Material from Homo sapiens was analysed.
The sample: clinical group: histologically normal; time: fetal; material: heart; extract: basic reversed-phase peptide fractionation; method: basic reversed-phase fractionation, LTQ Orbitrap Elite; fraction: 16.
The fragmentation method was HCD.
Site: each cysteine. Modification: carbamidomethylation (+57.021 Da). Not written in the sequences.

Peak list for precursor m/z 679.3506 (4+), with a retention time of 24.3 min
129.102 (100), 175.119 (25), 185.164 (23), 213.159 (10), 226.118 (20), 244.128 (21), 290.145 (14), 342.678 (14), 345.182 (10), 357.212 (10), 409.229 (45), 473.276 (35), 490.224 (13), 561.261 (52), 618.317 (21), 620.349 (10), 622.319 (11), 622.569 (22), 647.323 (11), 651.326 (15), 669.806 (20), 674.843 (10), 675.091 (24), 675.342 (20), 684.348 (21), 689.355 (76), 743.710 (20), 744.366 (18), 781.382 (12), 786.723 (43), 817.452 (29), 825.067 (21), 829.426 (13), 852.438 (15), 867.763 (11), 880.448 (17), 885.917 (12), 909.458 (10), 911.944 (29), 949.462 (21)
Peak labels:
* 175.119 = y(1)
* 290.145 = y(2)
* 490.224 = y(4)
* 561.261 = y(5)
* 689.355 = y(6)
* 345.182 = y(6) 2+
* 817.452 = y(7)
* 409.229 = y(7) 2+
* 786.723 = y(21) 3+
* 825.067 = y(22) 3+
* 647.323 = y(23) 4+
* 357.212 = b(3)
* 949.462 = b(17) 2+
* 674.843 = p-H2O 4+
* 675.091 = p-NH3 4+
* 244.128 = int DK
* 675.342 = p-NH3 4+ isotope
First choice: KLDKENALDRAEQAEADKKAAEDR (90%)
Mods: none | Elemental formula: C111H188N36O43 | Error: +3.8 ppm | Share of listed intensity explained: 48% | Bonds covered: 9 of 23 | Source protein: Tropomyosin alpha-1 chain (TPM1, P09493) | Location: 12-35 | Protein's organism: Homo sapiens